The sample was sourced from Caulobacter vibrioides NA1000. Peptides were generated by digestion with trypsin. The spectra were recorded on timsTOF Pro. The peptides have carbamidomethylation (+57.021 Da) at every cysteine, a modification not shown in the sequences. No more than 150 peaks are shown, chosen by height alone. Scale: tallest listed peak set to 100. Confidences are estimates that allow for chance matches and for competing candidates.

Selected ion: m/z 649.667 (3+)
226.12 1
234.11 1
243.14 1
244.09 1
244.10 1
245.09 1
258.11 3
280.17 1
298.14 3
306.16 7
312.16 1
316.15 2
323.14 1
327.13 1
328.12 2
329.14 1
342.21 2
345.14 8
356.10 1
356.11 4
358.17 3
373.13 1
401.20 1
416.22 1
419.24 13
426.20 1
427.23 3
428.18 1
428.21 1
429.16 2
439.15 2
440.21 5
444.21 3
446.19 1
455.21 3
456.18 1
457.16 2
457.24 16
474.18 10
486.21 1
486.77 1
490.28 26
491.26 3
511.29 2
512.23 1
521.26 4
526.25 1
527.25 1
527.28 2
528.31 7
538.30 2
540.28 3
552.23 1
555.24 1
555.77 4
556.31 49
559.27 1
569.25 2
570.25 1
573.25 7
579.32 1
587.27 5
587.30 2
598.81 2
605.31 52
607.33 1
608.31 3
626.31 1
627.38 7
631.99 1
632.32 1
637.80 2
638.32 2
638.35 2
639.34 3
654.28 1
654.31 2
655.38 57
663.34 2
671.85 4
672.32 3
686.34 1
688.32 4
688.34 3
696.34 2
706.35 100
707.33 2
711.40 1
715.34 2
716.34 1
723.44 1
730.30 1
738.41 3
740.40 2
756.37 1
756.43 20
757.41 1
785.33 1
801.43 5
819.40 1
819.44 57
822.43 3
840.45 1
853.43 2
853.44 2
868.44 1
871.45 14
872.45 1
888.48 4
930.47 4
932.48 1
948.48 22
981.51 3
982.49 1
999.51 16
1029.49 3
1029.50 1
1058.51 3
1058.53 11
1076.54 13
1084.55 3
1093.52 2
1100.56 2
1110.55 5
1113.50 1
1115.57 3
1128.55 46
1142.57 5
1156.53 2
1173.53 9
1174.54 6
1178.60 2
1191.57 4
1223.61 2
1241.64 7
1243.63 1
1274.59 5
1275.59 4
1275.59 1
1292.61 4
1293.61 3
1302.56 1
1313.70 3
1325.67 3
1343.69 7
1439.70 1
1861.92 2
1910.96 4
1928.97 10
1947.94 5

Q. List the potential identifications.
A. KNDVVVTDQELTDAIMR, 0.99

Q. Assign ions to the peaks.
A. 706.35 -> y6, 655.38 -> b6, 819.44 -> y7, 605.31 -> y5, 556.31 -> b5, 1128.55 -> b10, 490.28 -> y4, 948.48 -> y8, 756.43 -> b7, 457.24 -> b4, 999.51 -> b9, 871.45 -> b8, 419.24 -> y3, 1076.54 -> y9, 1058.53 -> y9-H2O, 474.18 -> int(TDQE), 345.14 -> int(TDQ), 528.31 -> a5, 1241.64 -> b11, 627.38 -> a6, 306.16 -> y2, 440.21 -> b4-NH3, 1110.55 -> b10-H2O, 1274.59 -> y11-H2O, 801.43 -> y7-H2O, 555.77 -> b10-H2O^2+, 1292.61 -> y11, 671.85 -> b12^2+, 1275.59 -> y11-H2O M+1, 930.47 -> y8-H2O, 1191.57 -> y10, 738.41 -> b7-H2O, 427.23 -> b8-H2O^2+, 444.21 -> int(VTDQ), 688.34 -> y6-H2O, 358.17 -> b3, 1293.61 -> y11 M+1, 1325.67 -> b12-NH3, 981.51 -> b9-H2O, 258.11 -> int(QE), 298.14 -> int(VTD-H2O), 1223.61 -> b11-H2O, 637.80 -> y11-H2O^2+, 696.34 -> y12^2+, 1100.56 -> a10, 853.44 -> b8-H2O, 316.15 -> int(VTD), 638.35 -> b6-NH3, 538.30 -> b5-H2O, 663.34 -> b12-NH3^2+, 587.30 -> y5-H2O, 756.37 -> b14-NH3^2+, 243.14 -> b2, 329.14 -> int(NDV), 1439.70 -> b13-H2O, 327.13 -> int(TDQ-H2O), 872.45 -> b8 M+1, 244.09 -> int(DQ), 428.21 -> int(NDVV), 226.12 -> b2-NH3, 1275.59 -> y11-H2O M+1, 373.13 -> int(DQE), 982.49 -> b9-NH3, 401.20 -> int(LTDA)

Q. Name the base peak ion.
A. The peak at m/z 706.35 comes from y6, that is, the last 6 residues (TDAIMR), charge 1+.